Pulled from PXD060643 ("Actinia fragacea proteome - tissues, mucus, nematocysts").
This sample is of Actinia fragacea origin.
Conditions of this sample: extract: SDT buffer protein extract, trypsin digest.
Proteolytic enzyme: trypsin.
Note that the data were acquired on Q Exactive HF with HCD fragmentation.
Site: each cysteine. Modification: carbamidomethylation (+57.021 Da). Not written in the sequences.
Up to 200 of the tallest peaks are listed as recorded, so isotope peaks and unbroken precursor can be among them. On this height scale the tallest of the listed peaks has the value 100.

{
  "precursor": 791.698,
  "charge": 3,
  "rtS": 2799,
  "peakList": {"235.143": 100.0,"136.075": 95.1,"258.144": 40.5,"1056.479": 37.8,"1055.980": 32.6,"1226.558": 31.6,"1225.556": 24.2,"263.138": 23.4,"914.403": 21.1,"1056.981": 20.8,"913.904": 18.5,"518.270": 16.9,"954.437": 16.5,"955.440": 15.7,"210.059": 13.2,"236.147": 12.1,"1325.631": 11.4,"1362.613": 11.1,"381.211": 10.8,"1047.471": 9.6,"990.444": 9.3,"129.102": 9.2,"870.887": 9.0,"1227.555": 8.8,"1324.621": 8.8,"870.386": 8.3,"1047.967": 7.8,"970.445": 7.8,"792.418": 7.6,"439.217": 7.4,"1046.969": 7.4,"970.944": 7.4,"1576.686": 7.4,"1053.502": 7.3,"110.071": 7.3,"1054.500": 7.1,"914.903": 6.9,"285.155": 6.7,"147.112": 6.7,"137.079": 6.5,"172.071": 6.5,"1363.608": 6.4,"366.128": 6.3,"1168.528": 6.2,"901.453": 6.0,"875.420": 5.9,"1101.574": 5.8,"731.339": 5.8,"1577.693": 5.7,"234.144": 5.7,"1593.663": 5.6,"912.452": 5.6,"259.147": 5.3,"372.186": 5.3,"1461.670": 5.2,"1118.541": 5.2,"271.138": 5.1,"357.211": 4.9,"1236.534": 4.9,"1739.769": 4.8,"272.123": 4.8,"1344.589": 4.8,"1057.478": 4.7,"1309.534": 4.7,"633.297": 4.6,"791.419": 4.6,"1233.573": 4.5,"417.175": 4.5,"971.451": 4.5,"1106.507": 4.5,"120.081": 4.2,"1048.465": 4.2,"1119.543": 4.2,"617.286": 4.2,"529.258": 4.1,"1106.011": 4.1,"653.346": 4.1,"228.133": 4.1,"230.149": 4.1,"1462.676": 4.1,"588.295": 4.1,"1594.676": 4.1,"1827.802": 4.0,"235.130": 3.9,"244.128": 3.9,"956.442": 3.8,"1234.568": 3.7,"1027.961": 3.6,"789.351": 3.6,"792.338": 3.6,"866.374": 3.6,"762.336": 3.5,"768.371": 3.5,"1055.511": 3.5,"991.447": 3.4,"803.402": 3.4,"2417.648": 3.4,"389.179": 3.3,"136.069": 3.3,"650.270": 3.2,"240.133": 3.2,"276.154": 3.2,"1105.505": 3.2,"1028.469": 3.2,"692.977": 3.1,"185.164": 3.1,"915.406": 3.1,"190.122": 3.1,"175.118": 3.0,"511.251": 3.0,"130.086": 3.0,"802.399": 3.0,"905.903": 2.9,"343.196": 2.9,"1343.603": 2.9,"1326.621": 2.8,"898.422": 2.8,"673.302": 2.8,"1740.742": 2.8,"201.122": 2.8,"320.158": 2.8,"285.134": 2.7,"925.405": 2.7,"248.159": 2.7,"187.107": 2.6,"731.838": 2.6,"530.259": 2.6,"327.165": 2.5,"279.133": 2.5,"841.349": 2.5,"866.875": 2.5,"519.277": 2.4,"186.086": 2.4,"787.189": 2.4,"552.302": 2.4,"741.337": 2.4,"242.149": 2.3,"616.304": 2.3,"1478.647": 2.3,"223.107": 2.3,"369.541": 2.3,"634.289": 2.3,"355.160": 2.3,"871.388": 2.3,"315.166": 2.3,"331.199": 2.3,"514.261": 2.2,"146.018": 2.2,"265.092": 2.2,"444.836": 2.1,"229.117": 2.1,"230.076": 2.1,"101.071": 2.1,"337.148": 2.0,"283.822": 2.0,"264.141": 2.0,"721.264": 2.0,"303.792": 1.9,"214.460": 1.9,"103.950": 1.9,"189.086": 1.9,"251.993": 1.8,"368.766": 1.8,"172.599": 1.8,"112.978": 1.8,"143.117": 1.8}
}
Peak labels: 235.14 = a2; 136.08 = immonium Y; 1056.48 = y18^2 isotope; 1055.98 = y18^2; 263.14 = b2; 914.40 = y15^2 isotope; 1056.98 = y18^2 2nd isotope; 913.90 = y15^2; 518.27 = y4; 236.15 = a2 isotope; 1362.61 = y11; 381.21 = y3; 1047.47 = y18-18^2 isotope; 990.44 = y8; 129.10 = y1-18; 870.89 = y14^2 isotope; 870.39 = y14^2; 1047.97 = y18-18^2 2nd isotope; 970.45 = y16^2; 1046.97 = y18-18^2; 970.94 = y16^2 isotope; 1576.69 = y13; 110.07 = immonium H; 914.90 = y15^2 2nd isotope; 285.16 = internal GNL; 147.11 = y1; 137.08 = immonium Y isotope; 172.07 = internal GN; 1363.61 = y11 isotope; 366.13 = internal SYD; 875.42 = y7; 731.34 = y12^2; 1577.69 = y13 isotope; 234.14 = y2; 372.19 = internal GNLS; 1461.67 = y12; 1118.54 = y9; 271.14 = internal VGN; 357.21 = internal KDL; 1739.77 = y14; 1344.59 = y11-18; 1057.48 = y18^2 3rd isotope; 633.30 = y5; 1233.57 = y10; 417.18 = b4-17; 971.45 = y16^2 2nd isotope; 1106.51 = y19^2 2nd isotope; 120.08 = immonium F; 1048.47 = y18-18^2 3rd isotope; 1119.54 = y9 isotope; 617.29 = y10^2; 1106.01 = y19^2 isotope; 228.13 = internal NL; 1462.68 = y12 isotope; 244.13 = internal DK; 1234.57 = y10 isotope; 762.34 = y6; 991.45 = y8 isotope; 1105.51 = y19^2; 915.41 = y15^2 3rd isotope; 130.09 = y1-17; 673.30 = y11-17^2; 201.12 = internal LS; 320.16 = b3; 285.13 = internal HF; 731.84 = y12^2 isotope; 519.28 = y4 isotope; 616.30 = b6-18; 871.39 = y14^2 2nd isotope; 315.17 = internal NLS; 229.12 = internal VE; 264.14 = b2 isotope
Best hit: YVGNLSYDVEDKDLEDHFSK
P(correct): 0.99
Elemental formula: C105H153N25O38
Theoretical neutral mass: 2372.0808 Da
Precursor neutral mass: 2372.072 Da